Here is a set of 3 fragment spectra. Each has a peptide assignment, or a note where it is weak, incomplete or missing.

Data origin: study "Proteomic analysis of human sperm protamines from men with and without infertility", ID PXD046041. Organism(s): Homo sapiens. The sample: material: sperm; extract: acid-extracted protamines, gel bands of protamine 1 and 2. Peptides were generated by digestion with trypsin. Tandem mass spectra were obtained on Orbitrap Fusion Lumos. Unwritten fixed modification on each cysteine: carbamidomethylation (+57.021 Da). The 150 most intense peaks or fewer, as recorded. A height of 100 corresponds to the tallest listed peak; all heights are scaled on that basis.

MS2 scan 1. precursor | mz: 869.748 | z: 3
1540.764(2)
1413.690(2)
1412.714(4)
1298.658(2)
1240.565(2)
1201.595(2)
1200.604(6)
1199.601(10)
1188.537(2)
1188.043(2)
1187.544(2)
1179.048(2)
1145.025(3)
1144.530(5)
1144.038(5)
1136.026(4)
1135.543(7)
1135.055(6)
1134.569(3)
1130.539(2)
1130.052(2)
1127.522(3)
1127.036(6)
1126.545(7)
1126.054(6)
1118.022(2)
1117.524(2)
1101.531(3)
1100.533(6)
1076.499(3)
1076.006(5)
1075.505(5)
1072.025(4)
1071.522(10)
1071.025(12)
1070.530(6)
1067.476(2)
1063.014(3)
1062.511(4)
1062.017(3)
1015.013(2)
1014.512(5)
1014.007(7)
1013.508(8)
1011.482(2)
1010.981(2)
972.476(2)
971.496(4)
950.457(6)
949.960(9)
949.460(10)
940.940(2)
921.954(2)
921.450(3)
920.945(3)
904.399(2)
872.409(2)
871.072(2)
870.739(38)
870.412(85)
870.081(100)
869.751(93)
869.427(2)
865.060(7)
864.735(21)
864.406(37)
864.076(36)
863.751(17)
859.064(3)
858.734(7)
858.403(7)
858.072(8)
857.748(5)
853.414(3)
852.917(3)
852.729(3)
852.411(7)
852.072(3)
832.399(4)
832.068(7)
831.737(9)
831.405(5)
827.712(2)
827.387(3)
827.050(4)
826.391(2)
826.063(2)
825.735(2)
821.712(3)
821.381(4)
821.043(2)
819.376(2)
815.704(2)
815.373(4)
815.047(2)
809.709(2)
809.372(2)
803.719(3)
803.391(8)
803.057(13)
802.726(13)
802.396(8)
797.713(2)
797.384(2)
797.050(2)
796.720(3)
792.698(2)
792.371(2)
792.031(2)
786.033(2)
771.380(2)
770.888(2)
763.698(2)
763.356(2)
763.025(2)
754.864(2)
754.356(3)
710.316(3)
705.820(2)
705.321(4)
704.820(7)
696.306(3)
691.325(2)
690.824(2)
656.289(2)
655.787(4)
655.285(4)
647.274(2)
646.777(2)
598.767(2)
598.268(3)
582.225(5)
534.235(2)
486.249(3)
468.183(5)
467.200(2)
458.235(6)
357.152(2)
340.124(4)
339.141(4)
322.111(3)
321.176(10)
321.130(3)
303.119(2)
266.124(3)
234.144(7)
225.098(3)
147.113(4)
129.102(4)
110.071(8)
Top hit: NSHQN[Deamidated]KGHYQNVVEVREEHSSK (confidence 45%); alternatively NSHQ[Deamidated]NKGHYQNVVEVREEHSSK (confidence 35%); alternatively N[Deamidated]SHQNKGHYQNVVEVREEHSSK (confidence 20%)
Explained peaks (best match): 870.081 is precursor+++ iso1; 869.751 is precursor+++; 870.412 is precursor+++ iso2; 870.739 is precursor+++ iso3; 864.406 is precursor-NH3+++ iso1; 864.076 is precursor-NH3+++; 864.735 is precursor-NH3+++ iso2; 863.751 is precursor-H2O+++; 803.057 is y20+++ iso1; 802.726 is y20+++; 1071.025 is y18++; 321.176 is y3+; 1071.522 is y18++ iso1; 949.460 is y16++; 1199.601 is y10+; 949.960 is y16++ iso1; 831.737 is y21+++; 110.071 is H immonium; 803.391 is y20+++ iso2; 1013.508 is y17++; 704.820 is b12++; 234.144 is y2+; 832.068 is y21+++ iso1; 852.411 is y14++; 1014.007 is y17++ iso1; 1135.055 is y19++; 950.457 is y16++ iso2; 1100.533 is y9+; 1200.604 is y10+ iso1; 458.235 is y4+; 1126.054 is y19-H2O++; 468.183 is int. SHQN[Deamidated]; 1144.530 is b19++ iso1; 1144.038 is b19++; 582.225 is b5+; 1014.512 is y17++ iso2; 1075.505 is b18++; 1076.006 is b18++ iso1; 705.321 is b12++ iso1; 655.285 is b11++; 1412.714 is y12+; 1072.025 is y18++ iso2; 129.102 is y1-H2O+; 147.113 is y1+; 339.141 is b3+; 971.496 is y8+; 655.787 is b11++ iso1; 1062.511 is y18-H2O++ iso1; 832.399 is y21+++ iso2; 754.356 is b13++; 920.945 is y15++; 1062.017 is y18-H2O++; 696.306 is b12-NH3++; 322.111 is b3-NH3+; 266.124 is int. HQ; 1145.025 is b19++ iso2; 1076.499 is b18++ iso2; 1063.014 is y18-H2O++ iso2; 803.719 is y20+++ iso3; 225.098 is b4-H2O++; 598.268 is b10++; 486.249 is y8++; 710.316 is b6+; 921.450 is y15++ iso1; 852.917 is y14++ iso1; 853.414 is y14++ iso2; 1101.531 is y9+ iso1; 321.130 is b3-H2O+; 1067.476 is b9+; 904.399 is b8+; 467.200 is b4+; 1188.043 is b20++ iso1; 646.777 is b11-NH3++; 770.888 is y13++; 872.409 is y7+; 1015.013 is y17++ iso3; 1298.658 is y11+; 647.274 is b11-NH3++ iso1; 921.954 is y15++ iso2; 1187.544 is b20++; 705.820 is b12++ iso2; 940.940 is y16-NH3++; 1540.764 is y13+; 534.235 is b9++; 1011.482 is b17++ iso1; 598.767 is b10++ iso1; 1188.537 is b20++ iso2; 656.289 is b11++ iso2; 1010.981 is b17++; 754.864 is b13++ iso1

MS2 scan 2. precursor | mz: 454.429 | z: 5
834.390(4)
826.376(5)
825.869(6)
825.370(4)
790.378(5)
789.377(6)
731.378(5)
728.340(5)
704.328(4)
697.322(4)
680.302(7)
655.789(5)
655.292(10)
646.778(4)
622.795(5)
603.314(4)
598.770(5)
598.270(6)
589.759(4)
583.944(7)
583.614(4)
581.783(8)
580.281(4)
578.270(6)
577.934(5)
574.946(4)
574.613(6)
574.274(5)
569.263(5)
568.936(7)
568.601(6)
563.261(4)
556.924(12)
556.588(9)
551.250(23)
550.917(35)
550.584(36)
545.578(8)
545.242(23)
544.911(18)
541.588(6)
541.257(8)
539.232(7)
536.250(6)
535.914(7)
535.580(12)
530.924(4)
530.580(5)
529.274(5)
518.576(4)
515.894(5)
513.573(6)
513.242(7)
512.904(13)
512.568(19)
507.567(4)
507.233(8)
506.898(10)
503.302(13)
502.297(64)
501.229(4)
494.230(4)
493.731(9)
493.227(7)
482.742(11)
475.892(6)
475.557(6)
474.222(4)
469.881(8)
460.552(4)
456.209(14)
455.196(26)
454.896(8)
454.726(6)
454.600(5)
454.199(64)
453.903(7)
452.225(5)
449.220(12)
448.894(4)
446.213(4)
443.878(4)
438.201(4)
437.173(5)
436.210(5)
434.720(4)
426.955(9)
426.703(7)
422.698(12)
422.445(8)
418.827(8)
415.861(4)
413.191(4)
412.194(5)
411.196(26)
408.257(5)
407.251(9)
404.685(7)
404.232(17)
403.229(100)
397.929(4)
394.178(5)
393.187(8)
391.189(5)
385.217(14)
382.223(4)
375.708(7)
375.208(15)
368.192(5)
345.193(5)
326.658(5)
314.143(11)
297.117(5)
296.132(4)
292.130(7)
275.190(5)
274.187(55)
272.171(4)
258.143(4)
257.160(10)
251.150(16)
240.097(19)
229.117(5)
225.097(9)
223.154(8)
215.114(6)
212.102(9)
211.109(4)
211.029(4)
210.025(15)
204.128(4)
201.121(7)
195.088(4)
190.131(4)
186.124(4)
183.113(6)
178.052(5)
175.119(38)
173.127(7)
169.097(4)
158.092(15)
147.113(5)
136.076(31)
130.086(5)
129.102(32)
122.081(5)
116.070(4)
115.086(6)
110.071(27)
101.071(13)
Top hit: ETKN[Deamidated]SHQNKGHYQNVVEVR (confidence 60%); alternatively ETKNSHQN[Deamidated]KGHYQNVVEVR (confidence 10%); alternatively ETKNSHQNKGHYQ[Deamidated]NVVEVR (confidence 5%); alternatively ETKNSHQNKGHYQN[Deamidated]VVEVR (confidence 5%)
Explained peaks (best match): 403.229 is y3+; 502.297 is y4+; 274.187 is y2+; 175.119 is y1+; 136.076 is Y immonium; 110.071 is H immonium; 404.232 is y3+ iso1; 158.092 is y1-NH3+; 456.209 is b4-H2O+; 385.217 is y3-H2O+; 503.302 is y4+ iso1; 101.071 is Q immonium; 556.924 is b14+++ iso1; 314.143 is b8+++; 257.160 is y2-NH3+; 556.588 is b14+++; 680.302 is b6-H2O+; 404.685 is b7-H2O++; 825.869 is b14-NH3++; 622.795 is b11-H2O++; 826.376 is b14-NH3++ iso1; 275.190 is y2+ iso1; 474.222 is b4+; 825.370 is b14-H2O++; 704.328 is b12-H2O++; 518.576 is b13+++; 563.261 is b10++

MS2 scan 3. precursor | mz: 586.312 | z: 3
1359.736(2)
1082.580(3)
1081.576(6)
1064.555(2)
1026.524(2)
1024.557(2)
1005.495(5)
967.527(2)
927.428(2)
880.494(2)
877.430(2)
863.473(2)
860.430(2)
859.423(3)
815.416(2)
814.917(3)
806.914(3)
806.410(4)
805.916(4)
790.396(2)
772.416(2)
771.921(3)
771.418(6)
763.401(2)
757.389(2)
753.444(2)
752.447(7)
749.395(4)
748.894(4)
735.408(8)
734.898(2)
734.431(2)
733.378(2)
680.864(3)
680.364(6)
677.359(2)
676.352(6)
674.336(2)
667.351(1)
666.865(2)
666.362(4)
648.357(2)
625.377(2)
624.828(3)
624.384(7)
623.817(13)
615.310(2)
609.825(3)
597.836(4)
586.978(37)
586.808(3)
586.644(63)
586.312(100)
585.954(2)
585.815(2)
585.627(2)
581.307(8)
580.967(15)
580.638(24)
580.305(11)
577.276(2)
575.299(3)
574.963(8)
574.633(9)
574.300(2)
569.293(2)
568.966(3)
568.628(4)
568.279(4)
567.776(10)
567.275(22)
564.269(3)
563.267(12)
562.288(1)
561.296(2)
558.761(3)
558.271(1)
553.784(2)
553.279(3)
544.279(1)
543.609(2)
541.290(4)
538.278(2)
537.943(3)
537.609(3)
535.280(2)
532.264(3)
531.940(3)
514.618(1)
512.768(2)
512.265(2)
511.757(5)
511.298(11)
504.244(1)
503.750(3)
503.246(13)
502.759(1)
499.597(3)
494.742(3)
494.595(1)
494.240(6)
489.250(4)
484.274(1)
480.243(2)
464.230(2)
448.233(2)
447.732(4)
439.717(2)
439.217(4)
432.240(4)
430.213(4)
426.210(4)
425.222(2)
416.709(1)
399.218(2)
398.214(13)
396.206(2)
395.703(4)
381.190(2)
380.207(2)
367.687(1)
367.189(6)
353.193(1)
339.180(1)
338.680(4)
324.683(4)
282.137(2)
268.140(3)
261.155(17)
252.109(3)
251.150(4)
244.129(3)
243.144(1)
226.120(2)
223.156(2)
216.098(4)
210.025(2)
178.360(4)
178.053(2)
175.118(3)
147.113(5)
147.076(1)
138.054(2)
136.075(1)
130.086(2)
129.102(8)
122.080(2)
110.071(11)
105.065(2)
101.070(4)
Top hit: no confident match